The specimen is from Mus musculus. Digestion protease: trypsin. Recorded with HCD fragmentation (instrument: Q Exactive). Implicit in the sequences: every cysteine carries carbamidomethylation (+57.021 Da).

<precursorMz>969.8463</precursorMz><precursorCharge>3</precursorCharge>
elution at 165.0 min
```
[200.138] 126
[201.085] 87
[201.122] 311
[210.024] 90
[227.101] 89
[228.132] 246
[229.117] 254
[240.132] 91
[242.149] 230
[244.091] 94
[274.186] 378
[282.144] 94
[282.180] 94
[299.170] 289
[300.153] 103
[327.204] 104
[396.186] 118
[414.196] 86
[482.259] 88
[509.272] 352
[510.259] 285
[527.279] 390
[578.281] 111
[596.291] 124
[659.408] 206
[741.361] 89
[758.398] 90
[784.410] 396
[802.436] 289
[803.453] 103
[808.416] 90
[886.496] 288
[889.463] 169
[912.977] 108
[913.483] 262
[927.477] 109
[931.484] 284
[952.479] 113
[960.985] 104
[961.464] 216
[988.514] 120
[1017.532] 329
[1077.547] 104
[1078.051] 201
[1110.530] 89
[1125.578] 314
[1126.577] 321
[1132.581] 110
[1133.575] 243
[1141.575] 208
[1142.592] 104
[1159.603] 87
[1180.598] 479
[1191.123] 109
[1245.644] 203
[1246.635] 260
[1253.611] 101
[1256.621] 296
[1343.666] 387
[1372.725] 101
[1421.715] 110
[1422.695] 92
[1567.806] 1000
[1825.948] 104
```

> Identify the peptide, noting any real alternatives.
#1 EVANLVQDTLGSLPTIMHVDDSLQAIK (prob. 99%)

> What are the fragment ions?
internal-NL-CO 200.138
a2+ 201.122
internal-NL 228.132
b2+ 229.117
internal-LQ 242.149
internal-QD 244.091
b3-H2O+ 282.144
internal-ANL 299.170
b3+ 300.153
b4-H2O+ 396.186
b4+ 414.196
b5-H2O+ 509.272
b5-NH3+ 510.259
b5+ 527.279
y6+ 659.408
y14++ 784.410
y8+ 889.463
y17++ 912.977
b9-H2O+ 952.479
y18-NH3++ 960.985
y9+ 988.514
y20++ 1077.547
y20++ isotope 1078.051
y10+ 1125.578
y10+ isotope 1126.577
y21-H2O++ 1132.581
y21++ 1141.575
y22++ 1191.123
y11+ 1256.621
y14+ 1567.806

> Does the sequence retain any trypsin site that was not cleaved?
Count: 0.

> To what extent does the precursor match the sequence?
The computed m/z is 969.8426; the error is therefore +3.8 ppm.